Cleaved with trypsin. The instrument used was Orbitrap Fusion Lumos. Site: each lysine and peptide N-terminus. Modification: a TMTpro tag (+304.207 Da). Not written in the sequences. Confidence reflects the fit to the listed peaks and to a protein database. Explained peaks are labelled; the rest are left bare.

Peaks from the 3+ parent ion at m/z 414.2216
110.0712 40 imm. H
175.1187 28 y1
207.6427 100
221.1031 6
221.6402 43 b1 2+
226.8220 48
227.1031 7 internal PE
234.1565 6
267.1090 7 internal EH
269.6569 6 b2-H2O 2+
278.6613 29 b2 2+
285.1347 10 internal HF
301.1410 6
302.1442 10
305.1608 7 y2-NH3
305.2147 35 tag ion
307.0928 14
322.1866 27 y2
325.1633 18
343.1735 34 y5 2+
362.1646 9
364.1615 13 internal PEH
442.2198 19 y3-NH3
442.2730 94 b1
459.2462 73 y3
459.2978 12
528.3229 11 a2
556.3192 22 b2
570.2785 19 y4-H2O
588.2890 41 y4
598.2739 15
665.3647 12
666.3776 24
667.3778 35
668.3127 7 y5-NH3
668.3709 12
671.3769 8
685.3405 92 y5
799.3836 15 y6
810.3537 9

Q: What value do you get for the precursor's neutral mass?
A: It is 1239.643 Da, since (m/z − 1.00728) × 3 gives that value.

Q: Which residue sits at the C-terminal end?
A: Residue: arginine (R).

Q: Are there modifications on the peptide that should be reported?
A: No, none.

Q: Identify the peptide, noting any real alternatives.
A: HNPEHFR
Assignment confidence: high

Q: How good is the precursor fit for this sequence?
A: Referenced to the computed m/z of 414.2217, the error is -0.3 ppm.

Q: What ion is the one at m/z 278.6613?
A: You are looking at b2 2+ at m/z 278.6613, which corresponds to the first 2 residues (HN), charge 2+.

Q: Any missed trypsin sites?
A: The peptide contains none.

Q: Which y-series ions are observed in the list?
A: y1, y2, y3, y4, y5 and y6.